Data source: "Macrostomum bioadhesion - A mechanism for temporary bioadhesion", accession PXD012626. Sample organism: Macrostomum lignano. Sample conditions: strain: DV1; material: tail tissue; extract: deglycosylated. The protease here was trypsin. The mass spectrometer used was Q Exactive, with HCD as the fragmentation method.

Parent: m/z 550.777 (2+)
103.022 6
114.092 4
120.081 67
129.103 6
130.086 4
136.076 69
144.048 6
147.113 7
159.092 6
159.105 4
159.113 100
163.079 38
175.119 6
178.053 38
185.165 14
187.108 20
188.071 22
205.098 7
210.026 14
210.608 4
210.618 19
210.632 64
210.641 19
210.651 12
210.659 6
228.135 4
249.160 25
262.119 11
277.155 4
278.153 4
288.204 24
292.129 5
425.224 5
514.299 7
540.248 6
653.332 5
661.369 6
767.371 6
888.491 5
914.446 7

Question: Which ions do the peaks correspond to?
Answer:
ion	m/z
y1 +K	147.113
y2 +M	278.153
y3 +F	425.224
y4 +D	540.248
y5 +I	653.332
y6 +N	767.371
y7 +F	914.446
b2 +SV	187.108
y1-H2O	129.103
y1-NH3	130.086
a2	159.113
immonium F	120.081

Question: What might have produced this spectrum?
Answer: SVFNIDFMK [near certain, 99%]

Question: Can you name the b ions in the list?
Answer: b2.

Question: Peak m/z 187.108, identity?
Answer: m/z 187.108 = b2; the first 2 residues (SV), charge 1+.

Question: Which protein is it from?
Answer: Dolichyl-diphosphooligosaccharide--protein glycosyltransferase subunit 2 (A0A1I8GRK2), residues 335 to 343; the same sequence is also encoded elsewhere (other genes: 5).